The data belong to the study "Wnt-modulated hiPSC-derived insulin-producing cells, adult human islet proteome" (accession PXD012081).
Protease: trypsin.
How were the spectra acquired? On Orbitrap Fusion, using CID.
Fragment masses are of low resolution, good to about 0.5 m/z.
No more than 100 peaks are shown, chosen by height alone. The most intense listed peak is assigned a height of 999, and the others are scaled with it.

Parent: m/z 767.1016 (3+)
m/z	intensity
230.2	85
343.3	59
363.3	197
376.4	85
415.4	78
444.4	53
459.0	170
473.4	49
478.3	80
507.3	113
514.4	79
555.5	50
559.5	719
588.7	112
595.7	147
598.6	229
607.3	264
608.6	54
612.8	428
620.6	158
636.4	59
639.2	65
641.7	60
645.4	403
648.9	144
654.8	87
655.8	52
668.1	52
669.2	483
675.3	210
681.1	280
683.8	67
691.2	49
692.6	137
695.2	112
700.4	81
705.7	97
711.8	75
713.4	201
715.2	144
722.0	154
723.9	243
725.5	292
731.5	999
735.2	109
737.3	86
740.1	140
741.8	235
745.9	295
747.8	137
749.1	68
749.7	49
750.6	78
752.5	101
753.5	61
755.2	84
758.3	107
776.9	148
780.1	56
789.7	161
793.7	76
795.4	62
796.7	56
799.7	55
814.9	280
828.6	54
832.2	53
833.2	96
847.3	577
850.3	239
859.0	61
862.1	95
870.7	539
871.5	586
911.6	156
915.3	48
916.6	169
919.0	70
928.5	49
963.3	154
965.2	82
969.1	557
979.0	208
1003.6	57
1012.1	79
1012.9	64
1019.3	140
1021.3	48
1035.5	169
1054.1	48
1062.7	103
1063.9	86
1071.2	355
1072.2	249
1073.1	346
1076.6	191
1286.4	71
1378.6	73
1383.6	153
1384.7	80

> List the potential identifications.
  [TMT6plex]-LTDK[TMT6plex]PPLLIQDEDSTR (0.99)

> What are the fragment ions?
363.3 y3; 478.3 y4; 607.3 y5; 850.3 y7; 1076.6 y9; 595.7 y10 2+; 1383.6 y12; 692.6 y12 2+; 871.5 y13 2+; 979.0 y15 2+; 343.3 b1; 444.4 b2; 559.5 b3; 916.6 b4; 459.0 b4 2+; 507.3 b5 2+; 612.8 b7 2+; 669.2 b8 2+; 725.5 b9 2+; 789.7 b10 2+; 847.3 b11 2+; 911.6 b12 2+; 969.1 b13 2+; 1384.7 y12 M+1

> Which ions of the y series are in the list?
y3, y4, y5, y7, y9, y10, y12, y13 and y15.

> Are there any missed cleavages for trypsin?
Zero.

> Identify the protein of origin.
Protein Shroom2 (SHROOM2, Q13796), residues 1181 to 1196.

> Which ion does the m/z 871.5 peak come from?
The ion at m/z 871.5 is y13 2+, corresponding to the last 13 residues (KPPLLIQDEDSTR), charge 2+.